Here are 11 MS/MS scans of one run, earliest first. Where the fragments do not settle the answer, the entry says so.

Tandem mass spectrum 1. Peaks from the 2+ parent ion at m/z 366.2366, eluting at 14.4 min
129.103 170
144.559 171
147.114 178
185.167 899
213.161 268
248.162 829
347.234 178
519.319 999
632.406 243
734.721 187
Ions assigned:
| m/z | ion |
|---|---|
| 147.114 | y1 +K |
| 248.162 | y2 +T |
| 347.234 | y3 +V |
| 519.319 | y5 +AT |
| 632.406 | y6 +L |
| 213.161 | b2 +VL |
| 129.103 | y1-H2O |
| 185.167 | a2 |
Rank 1: VLATVTK [very high]
Modified residues: none
Bond coverage: 5 of 6
Precursor neutral mass: 730.459 Da

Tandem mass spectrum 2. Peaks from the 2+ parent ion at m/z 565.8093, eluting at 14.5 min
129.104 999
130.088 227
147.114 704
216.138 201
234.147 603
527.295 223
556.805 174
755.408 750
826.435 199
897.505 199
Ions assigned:
| m/z | ion |
|---|---|
| 147.114 | y1 +K |
| 234.147 | y2 +S |
| 527.295 | b4 |
| 755.408 | b6 +LD |
| 826.435 | b7 +A |
| 129.104 | y1-H2O |
| 130.088 | y1-NH3 |
| 216.138 | y2-H2O |
| 556.805 | parent-H2O 2+ |
Rank 1: RLQELDAASK [high]
Modified residues: none
Bond coverage: 5 of 9
Precursor neutral mass: 1129.604 Da

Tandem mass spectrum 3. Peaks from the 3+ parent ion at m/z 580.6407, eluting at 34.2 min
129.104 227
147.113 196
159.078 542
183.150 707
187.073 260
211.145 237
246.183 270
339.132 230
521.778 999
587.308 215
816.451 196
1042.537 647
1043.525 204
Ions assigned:
| m/z | ion |
|---|---|
| 147.113 | y1 +K |
| 246.183 | y2 +V |
| 587.308 | y5 +PED |
| 816.451 | y7 +TK |
| 1042.537 | y9 +PE |
| 521.778 | y9 2+ |
| 187.073 | b2 +DA |
| 129.104 | y1-H2O |
| 159.078 | a2 |
| 183.150 | IP-CO internal |
| 211.145 | IP internal |
Rank 1: DASTIPIPETKPEDVK [high]
Modified residues: none
Bond coverage: 6 of 15
Precursor neutral mass: 1738.900 Da

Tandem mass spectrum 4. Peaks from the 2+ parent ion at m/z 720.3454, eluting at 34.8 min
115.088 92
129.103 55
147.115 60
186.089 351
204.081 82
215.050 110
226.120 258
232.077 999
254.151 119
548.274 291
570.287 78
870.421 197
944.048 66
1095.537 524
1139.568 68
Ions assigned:
| m/z | ion |
|---|---|
| 147.115 | y1 +K |
| 870.421 | y8 |
| 1095.537 | y10 +PQ |
| 548.274 | y10 2+ |
| 232.077 | b2 +AC(+57.02) |
| 129.103 | y1-H2O |
| 204.081 | a2 |
| 226.120 | PQ internal |
Rank 1: AC(+57.02)IPQSFTVDSSK [high]
Modified residues: carbamidomethylation on C2
Bond coverage: 4 of 12
Precursor neutral mass: 1438.676 Da

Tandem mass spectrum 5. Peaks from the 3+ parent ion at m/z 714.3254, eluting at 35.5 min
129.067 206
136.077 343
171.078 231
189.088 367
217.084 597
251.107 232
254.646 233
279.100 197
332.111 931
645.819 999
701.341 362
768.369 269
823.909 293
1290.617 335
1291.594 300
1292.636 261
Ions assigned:
| m/z | ion |
|---|---|
| 645.819 | y10 2+ |
| 823.909 | y13 2+ +LDQ |
| 217.084 | b2 +TD |
| 332.111 | b3 +D |
| 701.341 | y11-NH3 2+ |
| 189.088 | a2 |
| 251.107 | DY-CO internal |
| 279.100 | DY internal |
| 136.077 | imm(Y) |
Rank 1: TDDYLDQPC(+57.02)C(+57.02)ETINRIK [high]
Modified residues: carbamidomethylation on C9 and carbamidomethylation on C10
Bond coverage: 4 of 16
Precursor neutral mass: 2139.954 Da

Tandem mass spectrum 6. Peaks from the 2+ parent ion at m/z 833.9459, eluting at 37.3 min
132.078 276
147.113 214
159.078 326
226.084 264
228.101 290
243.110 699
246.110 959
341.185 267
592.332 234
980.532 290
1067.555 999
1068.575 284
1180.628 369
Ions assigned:
| m/z | ion |
|---|---|
| 147.113 | y1 +K |
| 592.332 | y6 |
| 980.532 | y10 |
| 1067.555 | y11 +S |
| 1180.628 | y12 +L |
| 159.078 | b2 +TG |
| 246.110 | b3 +S |
| 228.101 | b3-H2O |
| 341.185 | b4-H2O |
Rank 1: TGSLQLSSTSIGTSSLK [high]
Modified residues: none
Bond coverage: 7 of 16
Precursor neutral mass: 1665.877 Da

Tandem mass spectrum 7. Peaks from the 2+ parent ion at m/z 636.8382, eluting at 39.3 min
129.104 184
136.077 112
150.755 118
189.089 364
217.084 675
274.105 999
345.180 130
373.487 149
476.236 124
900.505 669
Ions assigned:
| m/z | ion |
|---|---|
| 476.236 | y4 |
| 900.505 | y8 |
| 217.084 | b2 +SE |
| 274.105 | b3 +G |
| 129.104 | y1-H2O |
| 189.089 | a2 |
Rank 1: SEGVPTILEEAK [high]
Modified residues: none
Bond coverage: 4 of 11
Precursor neutral mass: 1271.662 Da

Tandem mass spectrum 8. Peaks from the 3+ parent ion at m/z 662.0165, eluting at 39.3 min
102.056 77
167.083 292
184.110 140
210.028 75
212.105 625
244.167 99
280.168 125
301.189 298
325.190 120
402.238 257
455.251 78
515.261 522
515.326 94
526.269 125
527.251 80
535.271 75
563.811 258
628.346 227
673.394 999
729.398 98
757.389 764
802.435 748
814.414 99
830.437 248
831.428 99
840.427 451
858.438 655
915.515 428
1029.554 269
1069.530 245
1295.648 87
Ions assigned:
| m/z | ion |
|---|---|
| 244.167 | y2 +PK |
| 301.189 | y3 +G |
| 402.238 | y4 +T |
| 515.326 | y5 +L |
| 673.394 | y7 +GT |
| 802.435 | y8 +E |
| 915.515 | y9 +L |
| 1029.554 | y10 +N |
| 563.811 | y11 2+ +P |
| 515.261 | b5 |
| 628.346 | b6 +I |
| 757.389 | b7 +E |
| 858.438 | b8 +T |
| 1069.530 | b10 +PN |
| 535.271 | b10 2+ |
| 840.427 | b8-H2O |
| 526.269 | b10-H2O 2+ |
| 729.398 | a7 |
| 830.437 | a8 |
| 184.110 | PN-CO internal |
| 212.105 | PN internal |
| 325.190 | PNL internal |
| 102.056 | imm(E) |
Rank 1: GSRVDIETPNLEGTLTGPK [very high]
Modified residues: none
Bond coverage: 12 of 18
Precursor neutral mass: 1983.028 Da

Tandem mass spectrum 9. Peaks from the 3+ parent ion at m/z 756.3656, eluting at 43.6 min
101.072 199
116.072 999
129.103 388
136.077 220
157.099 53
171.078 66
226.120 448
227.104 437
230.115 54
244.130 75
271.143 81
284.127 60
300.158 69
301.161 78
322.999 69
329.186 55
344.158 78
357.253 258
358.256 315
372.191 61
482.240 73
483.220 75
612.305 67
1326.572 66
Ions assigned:
| m/z | ion |
|---|---|
| 116.072 | y1 +P |
| 244.130 | y2 +Q |
| 157.099 | b2 +GV |
| 271.143 | b3 +N |
| 372.191 | b4 +T |
| 226.120 | y2-H2O |
| 227.104 | y2-NH3 |
| 612.305 | y6-H2O |
| 482.240 | b6-H2O |
| 483.220 | b6-NH3 |
| 129.103 | a2 |
| 230.115 | TGA internal |
| 284.127 | PEG internal |
| 329.186 | TVQ internal |
| 344.158 | NTGA internal |
| 101.072 | imm(Q) |
| 136.077 | imm(Y) |
Rank 1: GVNTGAVGSYIYDKDPEGTVQP [low]
Precursor neutral mass: 2266.075 Da

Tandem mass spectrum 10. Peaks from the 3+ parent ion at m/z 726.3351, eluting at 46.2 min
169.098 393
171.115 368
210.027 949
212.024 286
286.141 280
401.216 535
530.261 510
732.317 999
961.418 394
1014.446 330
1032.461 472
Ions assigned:
| m/z | ion |
|---|---|
| 401.216 | y3 +PER |
| 530.261 | y4 +E |
| 732.317 | y6 +SD |
| 961.418 | y9 +GTA |
| 1032.461 | b11 |
| 1014.446 | b11-H2O |
| 169.098 | PA internal |
| 171.115 | GL internal |
Rank 1: ADPAFGLESSGIAGTASDEPER [low]
Precursor neutral mass: 2175.983 Da

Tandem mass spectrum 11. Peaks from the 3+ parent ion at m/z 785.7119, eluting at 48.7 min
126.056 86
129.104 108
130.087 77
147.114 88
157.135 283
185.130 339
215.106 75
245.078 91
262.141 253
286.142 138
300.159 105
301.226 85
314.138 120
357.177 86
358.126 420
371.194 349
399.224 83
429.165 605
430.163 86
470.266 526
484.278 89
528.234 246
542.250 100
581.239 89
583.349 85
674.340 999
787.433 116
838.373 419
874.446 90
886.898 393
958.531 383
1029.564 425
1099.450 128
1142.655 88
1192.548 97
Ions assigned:
| m/z | ion |
|---|---|
| 147.114 | y1 +K |
| 262.141 | y2 +D |
| 674.340 | y6 |
| 787.433 | y7 +L |
| 874.446 | y8 +S |
| 1192.548 | y11 +SAC(+57.02) |
| 838.373 | y15 2+ |
| 886.898 | y16 2+ +P |
| 185.130 | b2 +AI |
| 399.224 | b4 +VD |
| 470.266 | b5 +A |
| 583.349 | b6 +L |
| 129.104 | y1-H2O |
| 130.087 | y1-NH3 |
| 157.135 | a2 |
| 215.106 | VD internal |
| 286.142 | VDA internal |
| 300.159 | DAL internal |
| 314.138 | PTD internal |
| 528.234 | PTDVD internal |
| 581.239 | PPPC(+57.02)E internal |
Rank 1: AIVDALPPPC(+57.02)ESAC(+57.02)SLPTDVDK [very high]
Modified residues: carbamidomethylation on C10 and carbamidomethylation on C14
Bond coverage: 11 of 21
Precursor neutral mass: 2354.114 Da

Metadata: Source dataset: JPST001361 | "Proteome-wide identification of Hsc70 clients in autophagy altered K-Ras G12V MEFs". The sample derives from Mus musculus. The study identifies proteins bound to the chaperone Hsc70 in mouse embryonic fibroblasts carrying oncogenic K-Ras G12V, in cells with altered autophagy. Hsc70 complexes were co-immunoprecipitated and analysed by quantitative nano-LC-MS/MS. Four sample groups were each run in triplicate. Conditions of this sample: strain: mouse embryonic fibroblasts, K-Ras G12V; material: cells; extract: Hsc70 co-immunoprecipitation. Protein cleavage by trypsin. The measurements were made on Q Exactive.